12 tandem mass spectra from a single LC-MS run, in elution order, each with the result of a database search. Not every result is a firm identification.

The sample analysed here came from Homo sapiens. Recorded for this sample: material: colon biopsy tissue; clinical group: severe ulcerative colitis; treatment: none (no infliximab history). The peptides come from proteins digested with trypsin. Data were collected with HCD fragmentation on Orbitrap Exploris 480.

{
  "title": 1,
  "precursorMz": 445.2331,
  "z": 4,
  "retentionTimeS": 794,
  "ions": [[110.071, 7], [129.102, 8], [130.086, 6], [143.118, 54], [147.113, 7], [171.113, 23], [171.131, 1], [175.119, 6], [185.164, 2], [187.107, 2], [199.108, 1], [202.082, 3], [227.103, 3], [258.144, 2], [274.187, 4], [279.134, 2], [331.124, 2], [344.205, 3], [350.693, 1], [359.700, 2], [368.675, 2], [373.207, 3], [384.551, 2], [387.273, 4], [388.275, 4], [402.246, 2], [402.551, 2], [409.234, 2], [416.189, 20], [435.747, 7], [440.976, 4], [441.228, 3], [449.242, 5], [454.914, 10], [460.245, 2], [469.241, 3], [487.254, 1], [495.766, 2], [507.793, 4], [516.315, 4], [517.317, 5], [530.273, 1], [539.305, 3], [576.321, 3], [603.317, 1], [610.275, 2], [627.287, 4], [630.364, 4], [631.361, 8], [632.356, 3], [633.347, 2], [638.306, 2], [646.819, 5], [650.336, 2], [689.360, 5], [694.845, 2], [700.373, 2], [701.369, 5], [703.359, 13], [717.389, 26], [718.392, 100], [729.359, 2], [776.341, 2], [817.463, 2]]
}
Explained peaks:
m/z 147.113: y1 +K
m/z 373.207: y3 +PE
m/z 187.107: y3++
m/z 507.793: y9++
m/z 576.321: y10++ +H
m/z 384.551: y10+++
m/z 633.347: y11++ +N
m/z 454.914: y12+++ +P
m/z 416.189: b4
m/z 627.287: b6 +PN
m/z 646.819: b12++
m/z 703.359: b13++ +L
m/z 469.241: b13+++
m/z 129.102: y1-H2O
m/z 130.086: y1-NH3
m/z 258.144: y2-H2O
m/z 638.306: b12-NH3++
m/z 694.845: b13-NH3++
m/z 440.976: p-NH3++++
m/z 110.071: imm H
m/z 441.228: p-NH3++++ isotope
Possible identities:
- SGRDPNHFRPAGLPEK 90%

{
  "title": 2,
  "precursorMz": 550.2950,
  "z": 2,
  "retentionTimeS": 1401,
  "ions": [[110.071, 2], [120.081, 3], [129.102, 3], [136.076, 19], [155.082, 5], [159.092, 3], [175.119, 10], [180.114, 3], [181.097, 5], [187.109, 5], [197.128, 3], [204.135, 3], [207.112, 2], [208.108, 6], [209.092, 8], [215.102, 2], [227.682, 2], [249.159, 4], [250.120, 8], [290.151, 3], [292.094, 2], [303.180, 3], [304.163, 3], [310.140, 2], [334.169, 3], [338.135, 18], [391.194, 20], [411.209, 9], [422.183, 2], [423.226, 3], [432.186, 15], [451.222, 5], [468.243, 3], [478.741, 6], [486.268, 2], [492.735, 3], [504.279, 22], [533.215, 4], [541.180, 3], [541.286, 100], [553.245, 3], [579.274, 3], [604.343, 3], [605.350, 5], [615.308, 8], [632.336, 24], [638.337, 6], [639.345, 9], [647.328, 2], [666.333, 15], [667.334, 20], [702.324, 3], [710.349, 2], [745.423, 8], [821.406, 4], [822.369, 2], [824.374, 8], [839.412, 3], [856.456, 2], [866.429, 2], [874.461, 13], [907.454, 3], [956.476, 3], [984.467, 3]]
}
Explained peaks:
m/z 175.119: y1 +R
m/z 304.163: y2 +E
m/z 391.194: y3 +S
m/z 504.279: y4 +I
m/z 632.336: y5 +Q
m/z 745.423: y6 +L
m/z 874.461: y7 +E
m/z 486.268: y8++ +P
m/z 468.243: b4
m/z 615.308: y5-NH3
m/z 856.456: y7-H2O
m/z 208.108: b2-H2O
m/z 209.092: b2-NH3
m/z 338.135: b3-NH3
m/z 451.222: b4-NH3
m/z 579.274: b5-NH3
m/z 907.454: b8-H2O
m/z 541.286: p-H2O++
Possible identities:
- QPELQISER 99%

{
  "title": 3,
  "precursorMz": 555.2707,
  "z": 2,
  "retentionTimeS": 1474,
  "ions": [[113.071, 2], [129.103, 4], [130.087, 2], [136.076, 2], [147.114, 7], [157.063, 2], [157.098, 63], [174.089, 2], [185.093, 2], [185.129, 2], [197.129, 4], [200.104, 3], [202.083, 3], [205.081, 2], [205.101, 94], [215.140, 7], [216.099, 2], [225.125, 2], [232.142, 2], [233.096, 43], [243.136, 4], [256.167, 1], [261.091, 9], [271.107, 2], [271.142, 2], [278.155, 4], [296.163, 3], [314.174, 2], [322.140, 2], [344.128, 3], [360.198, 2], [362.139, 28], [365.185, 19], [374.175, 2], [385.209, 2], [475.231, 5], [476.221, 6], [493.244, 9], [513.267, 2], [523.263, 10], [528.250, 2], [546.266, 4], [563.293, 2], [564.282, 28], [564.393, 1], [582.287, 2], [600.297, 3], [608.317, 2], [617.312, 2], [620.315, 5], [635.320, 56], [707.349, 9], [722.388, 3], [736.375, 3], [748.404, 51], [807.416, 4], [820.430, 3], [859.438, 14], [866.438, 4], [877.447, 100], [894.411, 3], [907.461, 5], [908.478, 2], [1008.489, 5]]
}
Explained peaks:
m/z 147.114: y1 +K
m/z 278.155: y2 +M
m/z 365.185: y3 +S
m/z 493.244: y4 +Q
m/z 564.282: y5 +A
m/z 635.320: y6 +A
m/z 748.404: y7 +L
m/z 877.447: y8 +E
m/z 1008.489: y9 +M
m/z 233.096: b2 +TM
m/z 362.139: b3 +E
m/z 546.266: b5 +LA
m/z 129.103: y1-H2O
m/z 130.087: y1-NH3
m/z 475.231: y4-H2O
m/z 476.221: y4-NH3
m/z 617.312: y6-H2O
m/z 859.438: y8-H2O
m/z 344.128: b3-H2O
m/z 528.250: b5-H2O
m/z 205.101: a2
m/z 185.129: internal-LA
m/z 200.104: internal-AQ
m/z 215.140: internal-EL-CO
m/z 216.099: internal-QS
m/z 225.125: internal-EL-H2O
m/z 243.136: internal-EL
m/z 256.167: internal-LAA
m/z 261.091: internal-ME
m/z 271.142: internal-AAQ
m/z 296.163: internal-ELA-H2O
m/z 314.174: internal-ELA
m/z 374.175: internal-MEL
m/z 385.209: internal-ELAA
Possible identities:
- TMELAAQSMK 99%

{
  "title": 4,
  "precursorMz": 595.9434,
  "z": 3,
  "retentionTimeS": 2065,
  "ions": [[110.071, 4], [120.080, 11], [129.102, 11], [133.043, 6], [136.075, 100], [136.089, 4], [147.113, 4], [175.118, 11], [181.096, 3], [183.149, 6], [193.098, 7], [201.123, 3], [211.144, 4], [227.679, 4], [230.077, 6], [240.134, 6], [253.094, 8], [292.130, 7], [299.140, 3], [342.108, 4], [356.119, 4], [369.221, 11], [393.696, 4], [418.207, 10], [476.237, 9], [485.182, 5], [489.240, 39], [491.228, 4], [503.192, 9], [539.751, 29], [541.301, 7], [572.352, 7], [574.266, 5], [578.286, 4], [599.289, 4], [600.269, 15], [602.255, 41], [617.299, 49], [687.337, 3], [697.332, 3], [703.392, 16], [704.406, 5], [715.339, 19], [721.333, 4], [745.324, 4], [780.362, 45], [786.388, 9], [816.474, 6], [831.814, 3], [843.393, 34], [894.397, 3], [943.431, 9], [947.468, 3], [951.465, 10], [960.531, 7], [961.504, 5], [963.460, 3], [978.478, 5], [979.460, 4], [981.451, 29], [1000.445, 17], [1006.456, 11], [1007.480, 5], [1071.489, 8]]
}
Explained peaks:
m/z 175.118: y1 +R
m/z 418.207: y3 +NE
m/z 489.240: y4 +A
m/z 617.299: y5 +Q
m/z 780.362: y6 +Y
m/z 943.431: y7 +Y
m/z 1000.445: y8 +G
m/z 1071.489: y9 +A
m/z 253.094: b2 +DH
m/z 503.192: b4 +SY
m/z 602.255: b5 +V
m/z 715.339: b6 +I
m/z 786.388: b7 +A
m/z 393.696: b7++
m/z 843.393: b8 +G
m/z 1006.456: b9 +Y
m/z 599.289: y5-H2O
m/z 600.269: y5-NH3
m/z 485.182: b4-H2O
m/z 697.332: b6-H2O
m/z 292.130: internal-YQ
m/z 110.071: imm H
m/z 136.075: imm Y
Possible identities:
- DHSYVIAGYYQANER 99%

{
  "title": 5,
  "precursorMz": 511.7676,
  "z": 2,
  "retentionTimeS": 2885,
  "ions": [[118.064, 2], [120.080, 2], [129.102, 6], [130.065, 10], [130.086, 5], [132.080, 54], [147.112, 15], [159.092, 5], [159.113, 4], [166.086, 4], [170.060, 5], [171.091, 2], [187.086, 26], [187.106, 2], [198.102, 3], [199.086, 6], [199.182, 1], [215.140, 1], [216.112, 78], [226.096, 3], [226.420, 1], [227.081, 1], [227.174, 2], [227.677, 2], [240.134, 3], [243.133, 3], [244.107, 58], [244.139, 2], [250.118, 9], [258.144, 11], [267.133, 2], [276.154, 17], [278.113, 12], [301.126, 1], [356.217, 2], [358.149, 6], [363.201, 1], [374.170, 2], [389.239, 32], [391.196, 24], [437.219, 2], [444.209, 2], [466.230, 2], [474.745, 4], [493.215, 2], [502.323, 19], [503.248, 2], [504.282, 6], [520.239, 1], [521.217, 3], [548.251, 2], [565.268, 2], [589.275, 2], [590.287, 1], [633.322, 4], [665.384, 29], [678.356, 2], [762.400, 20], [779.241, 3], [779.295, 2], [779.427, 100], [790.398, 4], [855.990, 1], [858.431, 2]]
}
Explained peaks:
m/z 147.112: y1 +K
m/z 276.154: y2 +E
m/z 389.239: y3 +L
m/z 502.323: y4 +I
m/z 665.384: y5 +Y
m/z 779.427: y6 +N
m/z 244.107: b2 +GW
m/z 358.149: b3 +N
m/z 521.217: b4 +Y
m/z 129.102: y1-H2O
m/z 130.086: y1-NH3
m/z 258.144: y2-H2O
m/z 762.400: y6-NH3
m/z 474.745: y7-NH3++
m/z 226.096: b2-H2O
m/z 216.112: a2
m/z 493.215: a4
m/z 199.182: internal-IL-CO
m/z 215.140: internal-LE-CO
m/z 227.174: internal-IL
m/z 243.133: internal-LE
m/z 250.118: internal-NY-CO
m/z 278.113: internal-NY
m/z 301.126: internal-WN
m/z 356.217: internal-ILE
m/z 391.196: internal-NYI
m/z 504.282: internal-NYIL
m/z 159.092: imm W
Possible identities:
- GWNYILEK 99%

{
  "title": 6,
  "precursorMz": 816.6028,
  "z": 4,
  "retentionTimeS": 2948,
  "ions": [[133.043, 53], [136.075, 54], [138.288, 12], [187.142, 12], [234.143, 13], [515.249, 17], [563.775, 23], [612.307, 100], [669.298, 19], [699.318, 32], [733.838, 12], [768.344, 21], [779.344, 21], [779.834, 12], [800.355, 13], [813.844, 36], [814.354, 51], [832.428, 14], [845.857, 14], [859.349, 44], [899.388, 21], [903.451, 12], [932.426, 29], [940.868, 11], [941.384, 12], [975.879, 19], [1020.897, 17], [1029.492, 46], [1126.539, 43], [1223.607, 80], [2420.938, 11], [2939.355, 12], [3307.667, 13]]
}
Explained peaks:
m/z 234.143: y2 +SK
m/z 932.426: y8
m/z 1029.492: y9 +P
m/z 515.249: y9++
m/z 1126.539: y10 +P
m/z 563.775: y10++
m/z 1223.607: y11 +P
m/z 612.307: y11++
m/z 832.428: b7
m/z 903.451: b8 +A
m/z 699.318: b12++
m/z 779.344: b13++ +C[Carbamidomethyl]
m/z 859.349: b14++ +C[Carbamidomethyl]
m/z 940.868: b15++ +Y
m/z 1020.897: b16++ +C[Carbamidomethyl]
m/z 187.142: a2
m/z 133.043: imm C(cam)
m/z 136.075: imm Y
Possible identities:
- TLTHEHLAMTFDC[Carbamidomethyl]C[Carbamidomethyl]YC[Carbamidomethyl]PPPPC[Carbamidomethyl]QEAISK 90%

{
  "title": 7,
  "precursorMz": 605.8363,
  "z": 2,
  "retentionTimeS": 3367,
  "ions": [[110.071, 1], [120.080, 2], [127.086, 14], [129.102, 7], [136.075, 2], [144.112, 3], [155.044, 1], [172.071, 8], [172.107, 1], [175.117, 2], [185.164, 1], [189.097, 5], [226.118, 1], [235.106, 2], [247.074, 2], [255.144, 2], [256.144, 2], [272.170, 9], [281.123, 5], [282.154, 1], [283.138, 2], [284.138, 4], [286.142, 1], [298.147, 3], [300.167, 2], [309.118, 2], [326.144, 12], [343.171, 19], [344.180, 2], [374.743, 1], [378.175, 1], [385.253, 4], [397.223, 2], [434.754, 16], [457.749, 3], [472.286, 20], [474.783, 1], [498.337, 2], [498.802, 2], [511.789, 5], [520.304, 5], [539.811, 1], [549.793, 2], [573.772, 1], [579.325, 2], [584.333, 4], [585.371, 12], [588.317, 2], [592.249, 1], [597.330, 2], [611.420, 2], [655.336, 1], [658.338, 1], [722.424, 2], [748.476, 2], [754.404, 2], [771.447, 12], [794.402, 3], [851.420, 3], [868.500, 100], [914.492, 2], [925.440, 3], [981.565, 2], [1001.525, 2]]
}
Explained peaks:
m/z 175.117: y1 +R
m/z 272.170: y2 +P
m/z 385.253: y3 +I
m/z 498.337: y4 +L
m/z 611.420: y5 +L
m/z 748.476: y6 +H
m/z 374.743: y6++
m/z 474.783: y8++ +AE
m/z 255.144: y2-NH3
m/z 235.106: a2
m/z 110.071: imm H
m/z 120.080: imm F
Possible identities:
- DFAEHLLIPR 90%

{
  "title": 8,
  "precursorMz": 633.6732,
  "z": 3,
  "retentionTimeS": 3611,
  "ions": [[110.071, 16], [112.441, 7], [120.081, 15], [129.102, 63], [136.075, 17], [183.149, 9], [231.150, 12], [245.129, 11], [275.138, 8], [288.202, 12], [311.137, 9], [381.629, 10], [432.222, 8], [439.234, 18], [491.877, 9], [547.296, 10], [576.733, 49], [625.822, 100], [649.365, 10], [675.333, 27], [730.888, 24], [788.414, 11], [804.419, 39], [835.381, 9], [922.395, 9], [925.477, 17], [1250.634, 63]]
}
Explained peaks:
m/z 288.202: y2 +IR
m/z 675.333: y5 +EEE
m/z 788.414: y6 +L
m/z 925.477: y7 +H
m/z 1250.634: y10 +PVE
m/z 625.822: y10++
m/z 730.888: y12++ +PI
m/z 804.419: y13++ +F
m/z 439.234: b3 +KYF
m/z 649.365: b5 +PI
m/z 275.138: b2-NH3
m/z 547.296: b9-H2O++
m/z 245.129: internal-FP
m/z 311.137: internal-YF
m/z 110.071: imm H
m/z 120.081: imm F
m/z 136.075: imm Y
Possible identities:
- KYFPIPVEHLEEEIR 99%

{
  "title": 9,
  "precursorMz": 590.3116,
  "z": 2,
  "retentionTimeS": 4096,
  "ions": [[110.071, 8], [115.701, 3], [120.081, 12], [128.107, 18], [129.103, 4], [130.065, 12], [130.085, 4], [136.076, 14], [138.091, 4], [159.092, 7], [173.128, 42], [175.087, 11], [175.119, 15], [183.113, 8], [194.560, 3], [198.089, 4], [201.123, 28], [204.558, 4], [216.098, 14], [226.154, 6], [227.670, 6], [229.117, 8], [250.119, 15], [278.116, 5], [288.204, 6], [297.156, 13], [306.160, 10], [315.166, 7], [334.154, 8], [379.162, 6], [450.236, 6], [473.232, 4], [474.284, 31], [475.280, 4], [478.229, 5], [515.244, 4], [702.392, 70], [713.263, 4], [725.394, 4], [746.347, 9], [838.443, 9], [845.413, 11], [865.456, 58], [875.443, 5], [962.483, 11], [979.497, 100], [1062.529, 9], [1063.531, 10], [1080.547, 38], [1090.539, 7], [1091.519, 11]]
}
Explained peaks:
m/z 175.119: y1 +R
m/z 288.204: y2 +I
m/z 474.284: y3 +W
m/z 702.392: y5 +LD
m/z 865.456: y6 +Y
m/z 979.497: y7 +N
m/z 1080.547: y8 +T
m/z 201.123: b2 +VT
m/z 315.166: b3 +N
m/z 478.229: b4 +Y
m/z 1062.529: y8-H2O
m/z 183.113: b2-H2O
m/z 297.156: b3-H2O
m/z 173.128: a2
m/z 450.236: a4
m/z 198.089: internal-TN-H2O
m/z 216.098: internal-TN
m/z 229.117: internal-LD
m/z 379.162: internal-TNY
m/z 136.076: imm Y
m/z 159.092: imm W
m/z 1063.531: y8-H2O isotope
Possible identities:
- VTNYLDWIR 99%

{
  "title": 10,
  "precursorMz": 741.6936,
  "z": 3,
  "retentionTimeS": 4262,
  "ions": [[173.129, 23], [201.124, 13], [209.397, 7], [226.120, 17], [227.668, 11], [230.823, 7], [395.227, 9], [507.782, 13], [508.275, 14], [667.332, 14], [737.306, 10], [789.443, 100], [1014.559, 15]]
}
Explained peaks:
m/z 508.275: y3 +FWR
m/z 789.443: y6 +PAI
m/z 395.227: y6++
m/z 1014.559: y8 +PQ
m/z 507.782: y8++
m/z 201.124: b2 +TV
m/z 173.129: a2
m/z 226.120: internal-PQ
Possible identities:
- TVTFQC[Carbamidomethyl]EATGNPQPAIFWR 60%
- none of these 40%

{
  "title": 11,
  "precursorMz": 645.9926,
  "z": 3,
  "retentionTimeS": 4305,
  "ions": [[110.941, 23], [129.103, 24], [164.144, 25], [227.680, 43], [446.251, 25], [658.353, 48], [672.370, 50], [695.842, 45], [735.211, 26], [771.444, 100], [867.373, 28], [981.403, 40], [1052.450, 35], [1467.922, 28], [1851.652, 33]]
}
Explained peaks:
m/z 867.373: y7
m/z 981.403: y8 +N
m/z 1052.450: y9 +A
m/z 672.370: b7
m/z 771.444: b8 +V
m/z 129.103: y1-H2O
Possible identities:
- LPSGAVFVIANSC[Carbamidomethyl]VEMNK 90%

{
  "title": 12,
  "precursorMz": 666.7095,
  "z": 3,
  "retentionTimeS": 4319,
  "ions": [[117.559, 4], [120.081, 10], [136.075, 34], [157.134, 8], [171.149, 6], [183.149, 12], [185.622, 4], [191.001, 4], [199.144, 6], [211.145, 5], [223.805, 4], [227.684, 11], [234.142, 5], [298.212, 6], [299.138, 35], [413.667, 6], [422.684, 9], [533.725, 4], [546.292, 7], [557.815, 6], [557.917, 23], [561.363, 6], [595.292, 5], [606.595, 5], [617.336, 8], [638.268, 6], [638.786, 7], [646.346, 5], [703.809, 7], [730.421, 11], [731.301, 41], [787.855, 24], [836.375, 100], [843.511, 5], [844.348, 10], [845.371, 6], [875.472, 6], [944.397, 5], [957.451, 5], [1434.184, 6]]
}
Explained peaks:
m/z 234.142: y2 +SK
m/z 561.363: y5 +TLL
m/z 875.472: y8 +DQA
m/z 199.144: b2 +VV
m/z 298.212: b3 +V
m/z 171.149: a2
Possible identities:
- VVVLSPGTLQEDQATLLSK 90%